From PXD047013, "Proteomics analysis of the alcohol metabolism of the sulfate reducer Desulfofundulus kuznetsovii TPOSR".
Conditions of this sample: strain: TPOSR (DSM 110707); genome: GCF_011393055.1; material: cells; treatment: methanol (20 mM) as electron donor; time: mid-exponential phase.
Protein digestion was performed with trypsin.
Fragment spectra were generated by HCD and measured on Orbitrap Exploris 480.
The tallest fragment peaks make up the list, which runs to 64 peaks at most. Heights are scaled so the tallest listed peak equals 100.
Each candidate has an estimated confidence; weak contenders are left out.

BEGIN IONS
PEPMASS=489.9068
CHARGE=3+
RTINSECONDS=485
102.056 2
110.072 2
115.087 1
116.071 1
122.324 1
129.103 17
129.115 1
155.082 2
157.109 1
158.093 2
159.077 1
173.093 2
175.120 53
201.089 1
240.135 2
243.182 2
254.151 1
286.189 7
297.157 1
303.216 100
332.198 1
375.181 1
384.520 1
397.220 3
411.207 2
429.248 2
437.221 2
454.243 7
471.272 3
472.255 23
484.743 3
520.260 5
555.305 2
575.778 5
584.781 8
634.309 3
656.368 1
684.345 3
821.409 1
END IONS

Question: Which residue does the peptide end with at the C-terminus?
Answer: R, arginine.

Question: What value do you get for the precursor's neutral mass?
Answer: 1466.699 Da [(m/z − 1.00728) × 3].

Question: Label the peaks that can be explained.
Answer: y1 175.12, y4 555.31, y5 684.35, y6 821.41, y6(2+) 411.21, y7(2+) 484.74, y8(2+) 520.26, y9(2+) 584.78, y10(2+) 634.31, b2 201.09, y1-18 157.11, y1-17 158.09, y9-18(2+) 575.78, a1 102.06, a2 173.09, imm(H) 110.07, imm(R) 129.12

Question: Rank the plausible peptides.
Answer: EAVEAFHEHKDR
Confidence in the match: very strong, 98%
Next best: none

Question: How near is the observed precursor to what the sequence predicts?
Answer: Calculated m/z 489.9040 implies an error of +5.7 ppm.

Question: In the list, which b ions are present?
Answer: b2.

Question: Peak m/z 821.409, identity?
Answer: The peak at m/z 821.409 is assigned to y6, which represents the last 6 residues (HEHKDR), charge 1+.

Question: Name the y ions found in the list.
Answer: y1, y4, y5, y6, y7, y8, y9 and y10.